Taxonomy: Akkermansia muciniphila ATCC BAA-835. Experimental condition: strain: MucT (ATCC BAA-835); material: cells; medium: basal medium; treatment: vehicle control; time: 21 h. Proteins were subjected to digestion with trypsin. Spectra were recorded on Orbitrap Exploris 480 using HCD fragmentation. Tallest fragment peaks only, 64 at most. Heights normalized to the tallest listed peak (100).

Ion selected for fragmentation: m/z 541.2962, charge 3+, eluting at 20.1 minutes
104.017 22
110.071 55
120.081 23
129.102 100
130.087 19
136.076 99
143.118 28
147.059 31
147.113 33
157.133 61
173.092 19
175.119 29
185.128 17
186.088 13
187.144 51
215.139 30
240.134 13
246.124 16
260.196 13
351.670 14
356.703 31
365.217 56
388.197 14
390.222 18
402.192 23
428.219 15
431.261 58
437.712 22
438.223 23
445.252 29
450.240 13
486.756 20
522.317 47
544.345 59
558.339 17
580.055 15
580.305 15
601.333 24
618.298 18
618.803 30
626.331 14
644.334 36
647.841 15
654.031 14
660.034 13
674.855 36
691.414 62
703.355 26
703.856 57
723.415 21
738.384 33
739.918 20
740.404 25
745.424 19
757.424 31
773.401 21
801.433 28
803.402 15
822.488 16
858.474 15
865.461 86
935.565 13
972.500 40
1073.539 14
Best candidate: KKDSQGIC[Propionamide]FIGQVK
Assignment confidence: probable
Competing matches: nothing close
Modified residues: propionamide on C8; Molecular formula: C71H120N20O21S; Calculated monoisotopic mass: 1620.8658 Da; Error: +0.6 ppm; Share of listed intensity explained: 29%; Bond coverage: 7 of 13; Order taken from the database: D3-G6, G11-V13
Annotation:
imm(F): 120.081
b2++: 129.102
y1-NH3+: 130.087
y1+: 147.113
y4+: 431.261
y5+: 544.345
b6-H2O+: 626.331
b6+: 644.334
y6+: 691.414
b13++: 738.384
b7+: 757.424
y7+: 865.461